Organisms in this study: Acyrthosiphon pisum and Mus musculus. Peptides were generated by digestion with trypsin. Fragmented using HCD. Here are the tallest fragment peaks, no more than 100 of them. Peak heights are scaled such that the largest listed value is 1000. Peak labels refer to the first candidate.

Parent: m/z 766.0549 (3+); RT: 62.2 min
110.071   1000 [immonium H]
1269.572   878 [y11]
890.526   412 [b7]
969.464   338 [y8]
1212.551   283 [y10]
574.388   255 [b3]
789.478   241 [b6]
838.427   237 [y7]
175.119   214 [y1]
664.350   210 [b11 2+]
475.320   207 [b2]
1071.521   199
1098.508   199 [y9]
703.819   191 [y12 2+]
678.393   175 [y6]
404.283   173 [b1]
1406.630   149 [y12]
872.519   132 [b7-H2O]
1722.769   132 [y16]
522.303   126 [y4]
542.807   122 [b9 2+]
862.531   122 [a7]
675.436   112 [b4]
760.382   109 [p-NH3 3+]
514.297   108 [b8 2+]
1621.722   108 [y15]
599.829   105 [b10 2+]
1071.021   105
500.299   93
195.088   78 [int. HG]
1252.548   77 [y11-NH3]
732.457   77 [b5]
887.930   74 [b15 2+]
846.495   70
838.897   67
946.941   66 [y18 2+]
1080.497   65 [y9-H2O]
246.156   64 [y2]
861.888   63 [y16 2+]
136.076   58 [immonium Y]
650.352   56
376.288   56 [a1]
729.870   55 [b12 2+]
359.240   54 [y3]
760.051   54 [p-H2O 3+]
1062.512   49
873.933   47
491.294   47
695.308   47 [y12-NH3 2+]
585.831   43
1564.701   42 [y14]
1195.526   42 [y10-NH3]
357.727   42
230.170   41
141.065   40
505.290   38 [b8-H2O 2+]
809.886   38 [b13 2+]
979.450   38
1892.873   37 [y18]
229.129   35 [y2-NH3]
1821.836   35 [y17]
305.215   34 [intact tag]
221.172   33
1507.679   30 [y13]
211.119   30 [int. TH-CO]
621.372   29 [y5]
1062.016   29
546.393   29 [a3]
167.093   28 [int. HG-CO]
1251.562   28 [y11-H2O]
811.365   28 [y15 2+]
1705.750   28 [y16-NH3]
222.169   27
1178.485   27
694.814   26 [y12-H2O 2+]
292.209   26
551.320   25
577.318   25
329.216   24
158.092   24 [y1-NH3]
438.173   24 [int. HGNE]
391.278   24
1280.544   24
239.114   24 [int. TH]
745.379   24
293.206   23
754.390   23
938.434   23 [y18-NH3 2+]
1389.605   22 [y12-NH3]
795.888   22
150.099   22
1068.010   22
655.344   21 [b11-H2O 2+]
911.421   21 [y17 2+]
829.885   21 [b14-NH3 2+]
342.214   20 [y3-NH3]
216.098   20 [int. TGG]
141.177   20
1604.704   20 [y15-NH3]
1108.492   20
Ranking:
#1 [TMTpro]-VAVTGGTHGNEMC[Carbamidomethyl]GVYLAR: 99%
Modifications: a TMTpro tag on the N-terminus and carbamidomethylation on C13
Chemical formula: C91[13C]7H159N27[15N]2O30S2
Error: +0.2 ppm
Matched intensity: 85%
Bond coverage: 18 of 18
Source protein: N-acyl-aromatic-L-amino acid amidohydrolase (carboxylate-forming) (Acy3, Q91XE4)
Protein positions: 14-32
Protein's organism: Mus musculus
Stretches of unproven order: none